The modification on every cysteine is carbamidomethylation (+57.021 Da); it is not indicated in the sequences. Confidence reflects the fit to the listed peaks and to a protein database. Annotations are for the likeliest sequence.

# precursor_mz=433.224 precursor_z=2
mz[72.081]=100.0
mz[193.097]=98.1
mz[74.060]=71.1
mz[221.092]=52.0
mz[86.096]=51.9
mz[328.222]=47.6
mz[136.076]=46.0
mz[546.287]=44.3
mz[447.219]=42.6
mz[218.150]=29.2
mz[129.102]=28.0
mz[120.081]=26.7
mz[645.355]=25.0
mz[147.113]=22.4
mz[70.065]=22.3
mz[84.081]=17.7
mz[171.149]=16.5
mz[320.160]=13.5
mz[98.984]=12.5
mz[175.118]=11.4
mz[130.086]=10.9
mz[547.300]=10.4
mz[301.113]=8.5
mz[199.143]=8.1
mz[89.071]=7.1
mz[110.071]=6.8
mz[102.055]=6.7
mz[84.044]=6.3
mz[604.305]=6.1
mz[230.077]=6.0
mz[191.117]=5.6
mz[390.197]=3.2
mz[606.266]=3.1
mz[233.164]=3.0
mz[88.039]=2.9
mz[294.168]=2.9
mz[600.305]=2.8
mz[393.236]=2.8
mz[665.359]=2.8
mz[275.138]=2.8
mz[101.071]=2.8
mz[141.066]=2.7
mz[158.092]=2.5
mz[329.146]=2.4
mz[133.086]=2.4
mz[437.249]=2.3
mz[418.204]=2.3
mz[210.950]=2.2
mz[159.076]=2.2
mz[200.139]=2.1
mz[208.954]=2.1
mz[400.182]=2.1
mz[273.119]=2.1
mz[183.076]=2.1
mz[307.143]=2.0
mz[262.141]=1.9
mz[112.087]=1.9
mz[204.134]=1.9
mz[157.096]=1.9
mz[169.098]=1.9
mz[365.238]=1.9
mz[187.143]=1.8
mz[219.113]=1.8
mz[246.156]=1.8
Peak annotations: 147.113 y1, 218.150 y2, 390.197 y4, 447.219 y5, 546.287 y6, 645.355 y7, 221.092 b2, 320.160 b3, 129.102 y1-H2O, 130.086 y1-NH3, 200.139 y2-H2O, 193.097 a2, 157.096 internal-VG, 171.149 internal-VV-CO, 199.143 internal-VV, 230.077 internal-GGD, 301.113 internal-GGDA, 329.146 internal-VGGD, 72.081 imm. V, 84.081 imm. K-NH3, 88.039 imm. D, 136.076 imm. Y
Call: GYVVGGDAK, probability 99%
PTMs: none | Calculated mass: 864.4341 Da | Cleavages seen: 6 of 8 | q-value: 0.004 | Protein's organism: Mus musculus | Precursor neutral mass: 864.433 Da | Residues the ladder does not order: G1-Y2, G6-D7

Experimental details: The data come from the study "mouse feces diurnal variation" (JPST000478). In terms of species, the sample is from Mus musculus. The sample: material: feces. Proteolysis: trypsin. Acquisition was done on Q Exactive.